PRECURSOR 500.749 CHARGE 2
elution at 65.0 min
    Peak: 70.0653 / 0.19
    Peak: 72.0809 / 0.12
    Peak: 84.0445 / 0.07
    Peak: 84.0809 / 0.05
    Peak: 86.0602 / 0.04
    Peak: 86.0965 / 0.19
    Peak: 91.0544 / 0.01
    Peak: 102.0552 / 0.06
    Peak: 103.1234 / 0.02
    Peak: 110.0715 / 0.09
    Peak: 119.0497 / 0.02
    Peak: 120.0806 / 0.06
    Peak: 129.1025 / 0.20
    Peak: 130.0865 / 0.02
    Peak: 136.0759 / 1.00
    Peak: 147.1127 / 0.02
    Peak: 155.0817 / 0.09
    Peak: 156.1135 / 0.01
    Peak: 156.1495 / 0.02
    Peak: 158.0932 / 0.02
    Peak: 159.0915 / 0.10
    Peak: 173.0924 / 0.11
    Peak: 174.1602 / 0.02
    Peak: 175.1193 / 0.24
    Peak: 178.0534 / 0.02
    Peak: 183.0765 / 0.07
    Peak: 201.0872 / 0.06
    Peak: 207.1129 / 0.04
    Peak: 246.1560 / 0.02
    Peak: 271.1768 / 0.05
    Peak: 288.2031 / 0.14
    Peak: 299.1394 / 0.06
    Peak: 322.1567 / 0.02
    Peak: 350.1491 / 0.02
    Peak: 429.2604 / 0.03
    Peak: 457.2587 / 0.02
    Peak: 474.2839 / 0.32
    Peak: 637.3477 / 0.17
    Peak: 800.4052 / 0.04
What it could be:
1. EAYYWIR (low)
2. EAYYWLR (low)
The I/L forms fit the peaks equally well.
Precursor neutral mass: 999.483 Da
Peak annotations, taking the likeliest candidate: 175.1193 y1+ +R, 288.2031 y2+ +I, 474.2839 y3+ +W, 637.3477 y4+ +Y, 800.4052 y5+ +Y, 201.0872 b2+ +EA, 158.0932 y1-NH3+, 271.1768 y2-NH3+, 457.2587 y3-NH3+, 183.0765 b2-H2O+, 102.0552 a1+, 173.0924 a2+, 322.1567 internal-YW-CO, 350.1491 internal-YW, 84.0445 immonium E-H2O, 86.0965 immonium L/I, 136.0759 immonium Y, 159.0915 immonium W

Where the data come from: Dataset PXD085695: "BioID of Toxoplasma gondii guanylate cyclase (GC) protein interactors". The sample is from Toxoplasma gondii RH. Sample details: strain: RH; material: tachyzoites (purified from human foreskin fibroblasts); treatment: biotin 160 µM; time: 18 h; medium: D10 medium on human foreskin fibroblasts; extract: streptavidin pull-down of biotinylated proteins, on-bead trypsin digest. The digesting enzyme was trypsin. The instrument in this experiment was Q Exactive.